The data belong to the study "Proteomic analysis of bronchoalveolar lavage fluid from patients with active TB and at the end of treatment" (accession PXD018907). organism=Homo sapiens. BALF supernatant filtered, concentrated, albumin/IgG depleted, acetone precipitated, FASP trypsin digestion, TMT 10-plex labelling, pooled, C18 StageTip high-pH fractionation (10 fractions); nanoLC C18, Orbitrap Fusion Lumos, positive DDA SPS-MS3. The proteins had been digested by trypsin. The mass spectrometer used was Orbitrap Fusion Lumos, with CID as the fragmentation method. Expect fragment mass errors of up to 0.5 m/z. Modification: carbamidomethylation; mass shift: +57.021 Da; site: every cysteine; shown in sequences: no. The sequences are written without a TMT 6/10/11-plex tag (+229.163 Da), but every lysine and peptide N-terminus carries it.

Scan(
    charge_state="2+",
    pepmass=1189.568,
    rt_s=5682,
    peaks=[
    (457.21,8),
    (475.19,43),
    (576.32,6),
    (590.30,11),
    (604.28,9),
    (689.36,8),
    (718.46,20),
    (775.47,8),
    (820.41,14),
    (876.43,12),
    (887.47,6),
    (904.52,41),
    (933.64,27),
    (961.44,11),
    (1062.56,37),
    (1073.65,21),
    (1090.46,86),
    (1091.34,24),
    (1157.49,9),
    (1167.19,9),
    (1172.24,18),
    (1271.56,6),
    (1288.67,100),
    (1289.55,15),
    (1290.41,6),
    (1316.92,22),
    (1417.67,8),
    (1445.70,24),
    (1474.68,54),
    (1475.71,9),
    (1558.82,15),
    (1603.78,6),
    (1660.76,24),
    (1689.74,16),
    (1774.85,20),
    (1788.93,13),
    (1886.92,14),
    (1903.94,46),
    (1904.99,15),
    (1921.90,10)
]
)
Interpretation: LNFNGEGEPEELMVDNWR
P(correct): 99%
Alternative assignments: n/a
Mods: only the fixed ones
Molecular formula: C101[13C]4H157N26[15N]O34S
Theoretical neutral mass: 2377.1212 Da
Explained intensity: 92%
Bond coverage: 13 of 17
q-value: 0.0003
Source protein: Carbonic anhydrase 2 (CA2, P00918)
Taxon: Homo sapiens
Neutral mass: 2377.121 Da
Annotated peaks: 475.19 = y3 | 590.30 = y4 | 689.36 = y5 | 820.41 = y6 | 1062.56 = y8 | 1288.67 = y10 | 1417.67 = y11 | 1474.68 = y12 | 1603.78 = y13 | 1660.76 = y14 | 1774.85 = y15 | 1921.90 = y16 | 604.28 = b3 | 718.46 = b4 | 775.47 = b5 | 904.52 = b6 | 1090.46 = b8 | 1445.70 = b11 | 1558.82 = b12 | 1689.74 = b13 | 1788.93 = b14 | 1903.94 = b15 | 1271.56 = y10-17 | 887.47 = b6-17 | 1073.65 = b8-17 | 1886.92 = b15-17 | 576.32 = a3 | 876.43 = a6 | 457.21 = b2 or y3-18 | 933.64 = y7 or a7 | 961.44 = y16^2 or b7 | 1091.34 = b8 iso1 | 1289.55 = y10 iso1 | 1475.71 = y12 iso1 | 1904.99 = b15 iso1